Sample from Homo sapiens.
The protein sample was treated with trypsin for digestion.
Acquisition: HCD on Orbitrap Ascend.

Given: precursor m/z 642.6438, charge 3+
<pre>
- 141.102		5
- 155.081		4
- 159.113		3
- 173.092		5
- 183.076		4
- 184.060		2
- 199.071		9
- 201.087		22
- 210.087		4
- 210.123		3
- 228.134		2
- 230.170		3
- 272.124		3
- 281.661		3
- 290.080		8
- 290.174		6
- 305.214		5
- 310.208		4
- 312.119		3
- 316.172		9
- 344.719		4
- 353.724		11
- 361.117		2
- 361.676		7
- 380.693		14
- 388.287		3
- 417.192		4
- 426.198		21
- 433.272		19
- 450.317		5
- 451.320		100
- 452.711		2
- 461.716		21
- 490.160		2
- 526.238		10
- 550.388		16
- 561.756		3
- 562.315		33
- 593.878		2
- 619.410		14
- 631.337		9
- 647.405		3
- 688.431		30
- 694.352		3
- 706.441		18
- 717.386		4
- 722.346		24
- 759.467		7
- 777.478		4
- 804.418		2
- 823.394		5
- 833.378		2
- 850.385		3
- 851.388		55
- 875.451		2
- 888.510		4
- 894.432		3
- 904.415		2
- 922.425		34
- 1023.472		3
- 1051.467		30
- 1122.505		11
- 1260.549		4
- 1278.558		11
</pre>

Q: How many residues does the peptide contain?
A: 11 amino acid residues.

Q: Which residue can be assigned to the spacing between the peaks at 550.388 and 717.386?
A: A residue mass of 166.998, that of serine (S) with phosphorylation, matches the observed gap of 166.998.

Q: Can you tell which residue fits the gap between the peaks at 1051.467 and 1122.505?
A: Gap 71.038: alanine (A), residue mass 71.037.

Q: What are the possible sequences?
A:
* [TMTpro]-QEC[Carbamidomethyl]EAEASS[Phospho]VK[TMTpro] | very strong, 99%

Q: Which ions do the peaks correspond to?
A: 451.320 is y1, 550.388 is y2, 717.386 is y3, 804.418 is y4, 875.451 is y5, 433.272 is b1, 562.315 is b2, 722.346 is b3, 851.388 is b4, 922.425 is b5, 1051.467 is b6, 1122.505 is b7, 619.410 is y3-H3PO4, 310.208 is y3-H3PO4++, 706.441 is y4-H3PO4, 353.724 is y4-H3PO4++, 777.478 is y5-H3PO4, 833.378 is b4-H2O, 904.415 is b5-H2O, 1278.558 is b9-H3PO4, 694.352 is a3, 823.394 is a4, 894.432 is a5, 1023.472 is a6, 173.092 is int. EA-CO, 183.076 is int. EA-H2O, 201.087 is int. EA, 272.124 is int. AEA, 290.080 is int. EC[Carbamidomethyl], 361.117 is int. C[Carbamidomethyl]EA, 490.160 is int. EC[Carbamidomethyl]EA, 305.214 is whole tag

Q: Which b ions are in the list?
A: b1, b2, b3, b4, b5, b6 and b7.

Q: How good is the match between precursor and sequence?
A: The deviation from the calculated m/z of 642.6439 is -0.1 ppm.

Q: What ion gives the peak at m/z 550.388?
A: Ion y2 is the peak at m/z 550.388: the last 2 residues (VK), charge 1+.

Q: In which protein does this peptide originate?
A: Chromodomain-helicase-DNA-binding protein 7 (CHD7, Q9P2D1), residues 2205 to 2215.